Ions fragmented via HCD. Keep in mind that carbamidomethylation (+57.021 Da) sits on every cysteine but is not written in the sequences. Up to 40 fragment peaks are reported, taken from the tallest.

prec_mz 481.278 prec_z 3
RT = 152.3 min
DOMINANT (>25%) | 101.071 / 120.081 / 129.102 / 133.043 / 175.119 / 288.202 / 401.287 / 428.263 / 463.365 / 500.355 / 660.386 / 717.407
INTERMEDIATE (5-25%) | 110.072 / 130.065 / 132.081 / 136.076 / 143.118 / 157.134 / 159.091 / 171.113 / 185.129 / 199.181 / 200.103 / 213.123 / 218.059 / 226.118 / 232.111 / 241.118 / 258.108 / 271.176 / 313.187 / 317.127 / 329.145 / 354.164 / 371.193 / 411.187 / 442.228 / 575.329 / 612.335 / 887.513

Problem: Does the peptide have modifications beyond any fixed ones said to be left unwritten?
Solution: Nope.

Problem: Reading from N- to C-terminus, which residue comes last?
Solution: Arginine, i.e. R.

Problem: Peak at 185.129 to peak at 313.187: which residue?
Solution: The gap comes to 128.058. The residue that fits is glutamine (Q), residue mass 128.059.

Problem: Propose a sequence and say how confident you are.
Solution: LAQELGLGCVLIR, 99%

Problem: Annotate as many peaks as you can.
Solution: [(401.287, "y3"), (717.407, "y6"), (500.355, "y4"), (175.119, "y1"), (288.202, "y2"), (660.386, "y5"), (101.071, "immonium Q"), (133.043, "immonium C(cam)"), (218.059, "int GC"), (157.134, "a2"), (143.118, "int LG-28"), (258.108, "int QE"), (612.335, "b6"), (271.176, "y2-17"), (200.103, "int AQ"), (887.513, "y8"), (442.228, "b4"), (185.129, "b2"), (171.113, "int LG"), (317.127, "int GCV"), (329.145, "int AQE"), (371.193, "int QEL"), (313.187, "b3")]

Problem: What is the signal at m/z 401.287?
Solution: What appears at m/z 401.287 is y3, namely the last 3 residues (LIR), charge 1+.

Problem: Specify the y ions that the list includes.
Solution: y1, y2, y3, y4, y5, y6 and y8.

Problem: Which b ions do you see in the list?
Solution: b2, b3, b4 and b6.